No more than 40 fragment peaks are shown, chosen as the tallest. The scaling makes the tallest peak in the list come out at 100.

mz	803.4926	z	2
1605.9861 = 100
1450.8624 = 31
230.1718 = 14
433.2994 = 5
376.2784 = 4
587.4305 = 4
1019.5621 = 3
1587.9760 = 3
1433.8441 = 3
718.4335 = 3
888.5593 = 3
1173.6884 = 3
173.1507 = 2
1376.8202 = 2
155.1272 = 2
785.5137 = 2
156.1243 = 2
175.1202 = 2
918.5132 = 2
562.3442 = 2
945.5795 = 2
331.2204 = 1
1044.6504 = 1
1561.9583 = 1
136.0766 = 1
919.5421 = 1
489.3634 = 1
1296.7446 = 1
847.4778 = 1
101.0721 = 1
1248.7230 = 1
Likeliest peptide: (+229.16)-K(+229.16)TAEGVEGK(+229.16), probability 99%
Modified residues: a TMT 6/10/11-plex tag on the N-terminus, a TMT 6/10/11-plex tag on K1 and a TMT 6/10/11-plex tag on K9
Error: +0.0 ppm
Explained intensity: 71%
Bonds covered: 8 of 8
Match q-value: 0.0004
Neutral mass: 1604.971 Da
Fragment ions: {"cleaved tag": 230.1718, "y1": 376.2784, "y2": 433.2994, "y3": 562.3442, "b1": 587.4305, "y5": 718.4335, "y6": 847.4778, "b4": 888.5593, "y7": 918.5132, "b5": 945.5795, "y8": 1019.5621, "b6": 1044.6504, "b7": 1173.6884, "precursor": 1605.9861}

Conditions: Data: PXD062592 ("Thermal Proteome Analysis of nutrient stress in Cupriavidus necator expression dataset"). Species: Cupriavidus necator H16. The digesting enzyme was trypsin. Acquisition instrument: Q Exactive. Where isotope peaks gave a fragment's charge, it was converted to its singly charged m/z.